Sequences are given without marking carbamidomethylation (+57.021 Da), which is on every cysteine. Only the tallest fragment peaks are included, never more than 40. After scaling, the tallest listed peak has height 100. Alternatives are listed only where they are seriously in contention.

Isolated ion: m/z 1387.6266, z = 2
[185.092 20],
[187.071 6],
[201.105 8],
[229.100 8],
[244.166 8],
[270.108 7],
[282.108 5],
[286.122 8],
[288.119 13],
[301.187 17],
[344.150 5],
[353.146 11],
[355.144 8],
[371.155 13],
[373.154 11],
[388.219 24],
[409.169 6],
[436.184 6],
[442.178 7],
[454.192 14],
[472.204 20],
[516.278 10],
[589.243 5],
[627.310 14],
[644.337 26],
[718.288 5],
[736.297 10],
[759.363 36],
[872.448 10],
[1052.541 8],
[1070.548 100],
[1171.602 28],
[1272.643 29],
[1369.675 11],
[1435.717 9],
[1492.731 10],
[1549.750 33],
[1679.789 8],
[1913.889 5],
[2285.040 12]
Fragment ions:
244.166 → y2 +PK
301.187 → y3 +G
388.219 → y4 +S
516.278 → y5 +Q
644.337 → y6 +Q
759.363 → y7 +D
872.448 → y8 +I
1070.548 → y10 +PT
1171.602 → y11 +T
1272.643 → y12 +T
1435.717 → y13 +Y
1492.731 → y14 +G
1549.750 → y15 +G
2285.040 → y22
187.071 → b2 +AD
288.119 → b3 +T
627.310 → y6-NH3
1052.541 → y10-H2O
270.108 → b3-H2O
371.155 → b4-H2O
472.204 → b5-H2O
201.105 → internal PM-CO
229.100 → internal PM
286.122 → internal PMG
373.154 → internal PMGS
Ranked matches:
* ADTTTPMGSSFEGGYTTPTIDQQSGPK	99%
Mass error: -0.1 ppm
Cleavages seen: 16 of 26
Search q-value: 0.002

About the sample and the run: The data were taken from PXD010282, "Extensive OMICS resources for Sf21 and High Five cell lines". Organisms in this study: Spodoptera frugiperda and Trichoplusia ni. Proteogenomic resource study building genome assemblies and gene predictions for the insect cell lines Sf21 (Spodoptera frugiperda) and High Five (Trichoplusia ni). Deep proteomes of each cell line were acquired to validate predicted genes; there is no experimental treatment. The sample: strain: Sf21; material: cells; extract: tryptic peptides, high pH reversed-phase prefractionated; method: MaxQuant Andromeda peak list, HCD FTMS. Digestion: trypsin. Note that fragments of known charge are reported as if singly charged.